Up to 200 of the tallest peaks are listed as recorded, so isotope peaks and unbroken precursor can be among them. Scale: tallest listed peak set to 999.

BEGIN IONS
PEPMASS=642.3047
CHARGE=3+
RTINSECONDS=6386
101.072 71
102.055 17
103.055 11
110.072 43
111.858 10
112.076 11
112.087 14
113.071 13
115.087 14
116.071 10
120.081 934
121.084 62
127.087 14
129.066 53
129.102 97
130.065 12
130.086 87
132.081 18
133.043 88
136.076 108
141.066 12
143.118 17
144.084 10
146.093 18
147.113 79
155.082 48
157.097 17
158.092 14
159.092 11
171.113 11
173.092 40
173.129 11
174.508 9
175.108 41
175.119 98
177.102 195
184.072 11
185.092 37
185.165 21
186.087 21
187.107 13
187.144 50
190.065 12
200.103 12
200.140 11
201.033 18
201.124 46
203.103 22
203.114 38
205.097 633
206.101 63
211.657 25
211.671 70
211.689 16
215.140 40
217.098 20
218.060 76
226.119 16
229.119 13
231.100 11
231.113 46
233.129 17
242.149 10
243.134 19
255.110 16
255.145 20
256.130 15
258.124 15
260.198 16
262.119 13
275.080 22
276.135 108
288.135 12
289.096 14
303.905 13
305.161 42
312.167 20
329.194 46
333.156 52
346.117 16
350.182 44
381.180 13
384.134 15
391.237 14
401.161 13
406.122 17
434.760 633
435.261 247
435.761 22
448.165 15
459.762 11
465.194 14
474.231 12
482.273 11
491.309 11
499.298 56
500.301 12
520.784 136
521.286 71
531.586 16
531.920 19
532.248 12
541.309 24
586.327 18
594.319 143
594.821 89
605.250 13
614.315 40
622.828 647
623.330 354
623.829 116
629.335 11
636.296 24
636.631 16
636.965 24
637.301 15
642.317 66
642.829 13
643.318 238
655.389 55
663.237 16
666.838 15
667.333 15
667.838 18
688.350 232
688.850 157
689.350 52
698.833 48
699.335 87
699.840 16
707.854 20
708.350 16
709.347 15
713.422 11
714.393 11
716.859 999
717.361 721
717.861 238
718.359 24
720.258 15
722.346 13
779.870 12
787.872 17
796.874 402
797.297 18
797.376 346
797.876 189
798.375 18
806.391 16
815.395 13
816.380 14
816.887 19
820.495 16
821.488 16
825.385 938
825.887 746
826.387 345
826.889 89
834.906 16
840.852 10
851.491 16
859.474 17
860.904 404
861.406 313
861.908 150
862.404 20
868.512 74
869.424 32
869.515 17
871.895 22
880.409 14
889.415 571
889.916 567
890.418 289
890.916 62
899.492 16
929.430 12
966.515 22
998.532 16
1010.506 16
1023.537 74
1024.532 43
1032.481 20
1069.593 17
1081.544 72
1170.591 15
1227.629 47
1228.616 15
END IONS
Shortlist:
1. FGAGC[Carbamidomethyl]GMGFGDGRGVGLGPR 0.99
Theoretical neutral mass: 1923.8832 Da
Error: +4.7 ppm
Cleavages seen: 14 of 19
Species: Homo sapiens
Measured neutral mass: 1923.892 Da
What each peak is: 101.072 int(GA-CO), 112.087 immonium R-NH3, 120.081 immonium F, 121.084 immonium F isotope, 127.087 int(GP-CO), 129.066 int(GA), 129.102 int(GV-CO), 133.043 immonium C(cam), 143.118 int(GL-CO), 155.082 int(GP), 157.097 int(GV), 158.092 y_1-NH3, 171.113 int(GL), 175.119 y_1, 177.102 a_2, 186.087 int(GAG), 190.065 int(GC[Carbamidomethyl]-CO), 205.097 b_2, 206.101 b_2 isotope, 218.060 int(GC[Carbamidomethyl]), 255.145 y_2-NH3, 258.124 b_3-H2O, 262.119 int(GFG), 275.080 int(GC[Carbamidomethyl]G), 276.135 b_3, 289.096 int(AGC[Carbamidomethyl]), 305.161 a_4, 312.167 y_3-NH3, 329.194 y_3, 333.156 b_4, 346.117 int(GAGC[Carbamidomethyl]), 406.122 int(GC[Carbamidomethyl]GM), 434.760 y_9 2+, 435.261 y_9 2+ isotope, 435.761 y_9 2+ 2nd isotope, 482.273 y_5-NH3, 499.298 y_5, 500.301 y_5 isotope, 520.784 y_11 2+, 521.286 y_11 2+ isotope, 594.319 y_12 2+, 594.821 y_12 2+ isotope, 614.315 y_13-NH3 2+, 622.828 y_13 2+, 623.330 y_13 2+ isotope, 623.829 y_13 2+ 2nd isotope, 636.296 precursor-H2O 3+, 636.631 precursor-H2O 3+ isotope, 636.965 precursor-H2O 3+ 2nd isotope, 637.301 precursor-H2O 3+ 3rd isotope, 655.389 y_7, 663.237 b_7-H2O, 688.350 y_14 2+, 688.850 y_14 2+ isotope, 689.350 y_14 2+ 2nd isotope, 707.854 y_15-H2O 2+, 708.350 y_15-H2O 2+ isotope, 716.859 y_15 2+, 717.361 y_15 2+ isotope, 717.861 y_15 2+ 2nd isotope, 718.359 y_15 2+ 3rd isotope, 720.258 b_8-H2O, 787.872 y_16-H2O 2+, 796.874 y_16 2+, 797.376 y_16 2+ isotope, 797.876 y_16 2+ 2nd isotope, 798.375 y_16 2+ 3rd isotope, 816.380 y_17-H2O 2+, 816.887 y_17-H2O 2+ isotope, 825.385 y_17 2+, 825.887 y_17 2+ isotope, 826.387 y_17 2+ 2nd isotope, 826.889 y_17 2+ 3rd isotope, 851.491 y_9-NH3, 860.904 y_18 2+, 861.406 y_18 2+ isotope, 861.908 y_18 2+ 2nd isotope, 862.404 y_18 2+ 3rd isotope, 868.512 y_9, 869.515 y_9 isotope, 880.409 y_19-H2O 2+, 889.415 y_19 2+, 889.916 y_19 2+ isotope, 890.418 y_19 2+ 2nd isotope, 890.916 y_19 2+ 3rd isotope, 966.515 y_10-NH3, 1023.537 y_11-NH3, 1024.532 y_11-NH3 isotope, 1170.591 y_12-NH3, 1227.629 y_13-NH3

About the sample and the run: In terms of species, the sample is from Homo sapiens. The sample: material: stimulated saliva; extract: LysC and trypsin digest; method: nano-LC C18 reversed phase, Q Exactive HF, top12 DDA HCD. Digestion: trypsin. Tandem mass spectra were obtained by HCD.